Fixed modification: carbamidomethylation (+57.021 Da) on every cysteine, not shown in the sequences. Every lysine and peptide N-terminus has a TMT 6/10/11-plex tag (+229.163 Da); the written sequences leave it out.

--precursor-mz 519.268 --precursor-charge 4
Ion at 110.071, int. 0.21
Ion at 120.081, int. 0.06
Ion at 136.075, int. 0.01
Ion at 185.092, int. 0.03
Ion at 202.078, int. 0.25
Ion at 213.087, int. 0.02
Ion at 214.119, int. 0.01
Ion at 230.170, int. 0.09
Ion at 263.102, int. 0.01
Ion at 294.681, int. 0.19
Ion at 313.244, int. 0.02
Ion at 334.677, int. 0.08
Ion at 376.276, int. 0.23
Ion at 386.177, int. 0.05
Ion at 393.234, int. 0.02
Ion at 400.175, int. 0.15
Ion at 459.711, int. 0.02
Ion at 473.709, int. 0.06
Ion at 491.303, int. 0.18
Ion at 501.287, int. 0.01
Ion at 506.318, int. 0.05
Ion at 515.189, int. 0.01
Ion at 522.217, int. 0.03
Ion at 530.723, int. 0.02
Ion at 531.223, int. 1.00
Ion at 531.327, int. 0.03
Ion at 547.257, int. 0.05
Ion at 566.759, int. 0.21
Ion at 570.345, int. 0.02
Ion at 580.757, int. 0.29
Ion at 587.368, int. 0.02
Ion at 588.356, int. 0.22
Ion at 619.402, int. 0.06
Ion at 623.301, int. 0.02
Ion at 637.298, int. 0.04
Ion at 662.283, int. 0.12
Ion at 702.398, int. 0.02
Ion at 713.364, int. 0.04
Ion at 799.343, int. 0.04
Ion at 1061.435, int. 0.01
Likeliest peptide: DSDDHFDVIVNPDK 0.99
Mods: only the fixed ones
Explained intensity: 77%
Bond coverage: 11 of 13
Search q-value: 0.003
Stretches of unproven order: D1-D3
Matched peaks:
  110.071 imm(H)
  120.081 imm(F)
  185.092 internal PD-CO
  213.087 internal PD
  214.119 internal VN
  230.170 cleaved tag
  263.102 internal FD
  294.681 y(3)(2+)
  376.276 y(1)
  400.175 b(5)(2+)
  473.709 b(6)(2+)
  491.303 y(2)
  515.189 internal DDHF
  522.217 b(7)-H2O(2+)
  531.223 b(7)(2+)
  547.257 b(3)
  570.345 y(3)-H2O
  580.757 b(8)(2+)
  588.356 y(3)
  637.298 b(9)(2+)
  662.283 b(4)
  702.398 y(4)
  799.343 b(5)
  1061.435 b(7)

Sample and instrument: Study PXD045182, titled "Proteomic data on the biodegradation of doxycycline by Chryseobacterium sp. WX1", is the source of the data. The sample originates from Chryseobacterium sp. P567. Conditions of this sample: strain: WX1; material: cells; time: 24 h; medium: doxycycline degradation medium. Proteins were proteolysed with trypsin. Acquisition details: instrument Orbitrap Exploris 480, fragmentation HCD.